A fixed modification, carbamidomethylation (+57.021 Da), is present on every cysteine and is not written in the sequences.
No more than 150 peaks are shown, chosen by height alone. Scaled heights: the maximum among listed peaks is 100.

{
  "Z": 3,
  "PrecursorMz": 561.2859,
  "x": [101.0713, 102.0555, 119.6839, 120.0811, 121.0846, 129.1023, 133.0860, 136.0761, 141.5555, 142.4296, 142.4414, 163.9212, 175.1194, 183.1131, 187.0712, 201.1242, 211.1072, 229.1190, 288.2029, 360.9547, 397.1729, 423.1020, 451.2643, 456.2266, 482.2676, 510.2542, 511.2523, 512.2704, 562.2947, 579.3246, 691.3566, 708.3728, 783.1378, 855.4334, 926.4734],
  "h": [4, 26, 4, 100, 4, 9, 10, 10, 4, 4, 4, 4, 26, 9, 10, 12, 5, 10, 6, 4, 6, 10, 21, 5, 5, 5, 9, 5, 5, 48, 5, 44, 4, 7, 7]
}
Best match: EVEGILDAFEQYLR
Reliability: near certain, 99%
Elemental formula: C76H116N18O25 | Monoisotopic mass: 1680.8359 Da | Intensity explained: 78% | Backbone bonds with an ion: 8 of 13 | Organism: Trypanosoma brucei | Precursor neutral mass: 1680.836 Da | Peptide ends: one end was not made by the enzyme | Order taken from the database: E1-V2, E3-D7
Annotated peaks:
- 101.0713: imm. Q
- 102.0555: a1
- 120.0811: imm. F
- 121.0846: imm. F 13C
- 136.0761: imm. Y
- 175.1194: y1
- 187.0712: internal EG
- 201.1242: a2
- 211.1072: b2-H2O
- 229.1190: b2
- 288.2029: y2
- 397.1729: b4-H2O
- 451.2643: y3
- 510.2542: b5-H2O
- 579.3246: y4
- 708.3728: y5
- 855.4334: y6
- 926.4734: y7

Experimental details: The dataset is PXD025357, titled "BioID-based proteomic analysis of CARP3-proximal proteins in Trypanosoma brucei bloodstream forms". The sample was prepared from Trypanosoma brucei. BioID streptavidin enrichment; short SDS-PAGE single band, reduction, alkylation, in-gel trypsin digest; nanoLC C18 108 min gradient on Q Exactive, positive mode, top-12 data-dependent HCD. The sample: material: cells; time: bloodstream form. Digestion: trypsin. Measurements were performed with Q Exactive as the instrument. Charge deconvolution was applied to those fragments whose charge was readable.